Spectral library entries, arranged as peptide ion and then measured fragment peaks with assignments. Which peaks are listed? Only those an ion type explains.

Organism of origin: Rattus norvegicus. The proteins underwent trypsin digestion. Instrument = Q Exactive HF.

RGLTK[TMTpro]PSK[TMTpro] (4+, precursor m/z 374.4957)
112.087:1 [immonium R-NH3]
157.097:9 [internal PS-CO]
185.092:4 [internal PS]
186.135:1 [a2]
197.103:3 [b2-NH3]
205.629:13 [b4-H2O++]
214.130:23 [b2]
299.219:13 [a3]
305.215:48 [cleaved tag]
327.214:21 [b3]
410.251:11 [b4-H2O]
421.780:2 [b5-H2O++]
428.261:10 [b4]
451.320:30 [y1]
520.341:4 [y2-H2O]
538.352:74 [y2]
617.394:4 [y3-H2O]
635.405:45 [y3]
661.419:2 [y7-NH3++]
832.569:100 [a5]
843.536:2 [b5-NH3]
860.564:74 [b5]
1067.706:1 [y4]
Match probability: 99%

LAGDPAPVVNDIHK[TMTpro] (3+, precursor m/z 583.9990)
110.071:12 [immonium H]
141.102:14 [internal PA-CO]
157.133:42 [a2]
169.097:16 [internal PA]
169.133:14 [internal PV-CO]
185.128:32 [b2]
197.128:17 [internal PV]
242.150:8 [b3]
244.093:8 [internal AGD]
266.150:4 [internal PAP]
268.164:3 [internal APV]
270.108:6 [internal GDP]
296.197:8 [internal PVV]
305.214:10 [cleaved tag]
329.145:6 [internal VND]
341.145:4 [internal AGDP]
357.177:11 [b4]
365.219:9 [internal PAPV]
410.240:4 [internal PVVN]
451.320:47 [y1]
525.267:20 [b6]
588.379:67 [y2]
638.351:5 [internal PVVNDI]
701.463:23 [y3]
816.490:12 [y4]
930.532:35 [y5]
1011.586:3 [y6-H2O]
1029.601:38 [y6]
1128.670:13 [y7]
1225.722:100 [y8]
1296.759:13 [y9]
1393.813:19 [y10]
Match probability: 99%

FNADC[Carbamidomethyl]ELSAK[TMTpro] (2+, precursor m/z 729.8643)
120.081:43 [immonium F]
158.092:3 [internal NA-CO]
186.087:9 [internal NA]
187.071:2 [internal AD]
234.124:5 [a2]
245.092:8 [b2-NH3]
262.086:3 [internal C[Carbamidomethyl]E-CO]
262.119:39 [b2]
276.065:7 [internal DC[Carbamidomethyl]]
290.081:14 [internal C[Carbamidomethyl]E]
301.114:6 [internal NAD]
305.215:7 [cleaved tag]
316.129:4 [b3-NH3]
333.156:10 [b3]
347.102:6 [internal ADC[Carbamidomethyl]]
385.152:2 [internal C[Carbamidomethyl]EL-H2O]
403.164:7 [internal C[Carbamidomethyl]EL]
405.107:8 [internal DC[Carbamidomethyl]E]
431.156:7 [b4-NH3]
448.183:9 [b4]
451.320:46 [y1]
461.145:2 [internal NADC[Carbamidomethyl]]
476.144:5 [internal ADC[Carbamidomethyl]E]
518.192:2 [internal DC[Carbamidomethyl]EL]
522.357:46 [y2]
591.379:4 [y3-H2O]
608.214:2 [b5]
609.389:100 [y3]
704.463:3 [y4-H2O]
720.230:2 [b6-NH3]
722.474:54 [y4]
737.255:4 [b6]
833.499:7 [y5-H2O]
851.516:20 [y5]
993.536:2 [y6-H2O]
1011.547:16 [y6]
1108.565:2 [y7-H2O]
1126.574:12 [y7]
1197.611:6 [y8]
Match probability: 99%

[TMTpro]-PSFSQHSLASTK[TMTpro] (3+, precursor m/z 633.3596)
110.071:100 [immonium H]
120.081:11 [immonium F]
201.124:7 [internal SL]
225.098:10 [internal HS]
305.215:35 [cleaved tag]
451.320:82 [y1]
552.368:42 [y2]
639.400:90 [y3]
664.847:6 [b10-H2O++]
710.437:100 [y4]
823.520:47 [y5]
851.458:22 [b5]
910.553:55 [y6]
960.525:77 [a6]
988.518:47 [b6]
1047.554:15 [a7]
1047.615:8 [y7]
1057.537:47 [b7-H2O]
1075.550:55 [b7]
1160.638:24 [a8]
1170.620:15 [b8-H2O]
1188.635:17 [b8]
1259.671:23 [b9]
Match probability: 99%